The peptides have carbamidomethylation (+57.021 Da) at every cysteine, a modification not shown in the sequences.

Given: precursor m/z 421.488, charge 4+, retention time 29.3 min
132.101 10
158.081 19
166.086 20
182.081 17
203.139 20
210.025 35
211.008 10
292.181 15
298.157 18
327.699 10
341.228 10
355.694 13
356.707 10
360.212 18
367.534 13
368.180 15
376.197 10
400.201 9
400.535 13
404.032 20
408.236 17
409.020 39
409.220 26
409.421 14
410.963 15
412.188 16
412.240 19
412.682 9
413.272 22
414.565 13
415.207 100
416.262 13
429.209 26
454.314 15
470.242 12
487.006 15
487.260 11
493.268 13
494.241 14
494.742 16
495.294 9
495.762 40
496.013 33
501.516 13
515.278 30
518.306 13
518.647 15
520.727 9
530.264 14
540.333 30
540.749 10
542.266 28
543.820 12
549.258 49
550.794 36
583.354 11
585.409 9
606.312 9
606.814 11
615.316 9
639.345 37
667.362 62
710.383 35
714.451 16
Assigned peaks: {"y1": 166.086, "y10²⁺": 515.278, "y11²⁺": 550.794, "y11³⁺": 367.534, "y12²⁺": 615.316, "b3": 341.228, "b4": 454.314, "b5": 583.354, "b5²⁺": 292.181, "b6²⁺": 327.699, "b10²⁺": 518.306, "y12-H2O²⁺": 606.312, "y12-H2O²⁺ iso1": 606.814}
Ranked matches:
* RALIEAGARPAKPGEF (confidence 90%)
Elemental formula: C75H123N23O21
Calculated mass: 1681.9264 Da
Intensity explained: 16%
Species: Chlamydomonas reinhardtii
Cleavage: one end was not made by the enzyme
Order taken from the database: R1-L3, G7-P10, A11-E15

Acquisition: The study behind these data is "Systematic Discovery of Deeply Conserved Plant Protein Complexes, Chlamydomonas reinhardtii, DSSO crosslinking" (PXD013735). The sample under study is from Chlamydomonas reinhardtii. Recorded for this sample: run type: fraction series; strain: UTEX 90; material: whole-cell native extract; treatment: DSSO crosslinking (0.5 mM, 1 hour); extract: size exclusion chromatography fraction of native extract; fraction: SEC fraction 16. The protease here was chymotrypsin. The spectra come from Orbitrap Fusion Lumos, and fragmentation was by CID.